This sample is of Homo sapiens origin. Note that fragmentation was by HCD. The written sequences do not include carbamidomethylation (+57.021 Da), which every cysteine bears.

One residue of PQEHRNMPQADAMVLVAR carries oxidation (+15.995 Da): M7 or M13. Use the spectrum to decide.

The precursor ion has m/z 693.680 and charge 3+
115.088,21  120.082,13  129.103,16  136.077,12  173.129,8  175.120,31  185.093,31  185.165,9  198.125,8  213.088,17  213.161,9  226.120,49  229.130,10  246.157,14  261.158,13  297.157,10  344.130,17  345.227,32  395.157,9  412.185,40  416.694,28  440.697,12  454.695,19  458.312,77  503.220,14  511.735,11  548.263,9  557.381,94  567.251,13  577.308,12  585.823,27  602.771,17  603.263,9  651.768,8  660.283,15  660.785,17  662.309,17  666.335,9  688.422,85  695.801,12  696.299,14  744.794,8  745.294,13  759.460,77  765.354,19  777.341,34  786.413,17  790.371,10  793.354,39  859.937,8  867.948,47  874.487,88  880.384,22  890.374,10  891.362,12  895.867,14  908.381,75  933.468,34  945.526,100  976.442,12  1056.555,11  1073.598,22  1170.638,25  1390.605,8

M7 accounts for y6 at 688.422, y8 at 874.487 and y9 at 945.526, which M13 cannot do. The modification lies on M7, hence PQEHRNM[+15.9949]PQADAMVLVAR.

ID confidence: fairly confident, 90%
Peak assignments: 945.53 y9; 557.38 y5; 874.49 y8; 688.42 y6; 759.46 y7; 458.31 y4; 226.12 b2; 412.19 internal-PQAD; 345.23 y3; 175.12 y1; 585.82 y11^2; 1170.64 y11; 246.16 y2; 577.31 y11-NH3^2; 1056.56 y10-NH3; 297.16 internal-PQA; 229.13 y2-NH3; 213.16 internal-VL; 185.17 internal-VL-CO; 198.13 a2